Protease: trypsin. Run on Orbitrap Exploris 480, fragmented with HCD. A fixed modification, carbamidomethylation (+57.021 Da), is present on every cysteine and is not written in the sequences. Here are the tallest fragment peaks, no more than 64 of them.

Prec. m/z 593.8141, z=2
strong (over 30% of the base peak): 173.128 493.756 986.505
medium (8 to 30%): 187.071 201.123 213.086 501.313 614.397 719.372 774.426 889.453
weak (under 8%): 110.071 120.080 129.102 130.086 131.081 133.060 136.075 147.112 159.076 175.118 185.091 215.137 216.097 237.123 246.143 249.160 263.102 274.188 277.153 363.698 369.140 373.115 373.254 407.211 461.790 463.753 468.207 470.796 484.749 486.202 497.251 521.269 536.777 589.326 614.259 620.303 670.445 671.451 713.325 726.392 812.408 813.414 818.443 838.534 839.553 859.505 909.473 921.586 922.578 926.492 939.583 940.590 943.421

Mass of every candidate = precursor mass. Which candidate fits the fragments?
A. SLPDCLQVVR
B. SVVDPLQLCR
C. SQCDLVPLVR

SLPDCLQVVR, option A. The b and y ion matches total 10 for A, 1 for B and 3 for C.

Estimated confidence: 99%
Identified fragments: 175.118 is y1+ | 274.188 is y2+ | 373.254 is y3+ | 501.313 is y4+ | 614.397 is y5+ | 774.426 is y6+ | 889.453 is y7+ | 986.505 is y8+ | 493.756 is y8++ | 201.123 is b2+ | 484.749 is y8-H2O++ | 173.128 is a2+ | 185.091 is PD-CO internal | 213.086 is PD internal | 373.115 is PDC internal | 486.202 is LPDC internal | 614.259 is PDCLQ internal | 713.325 is PDCLQV internal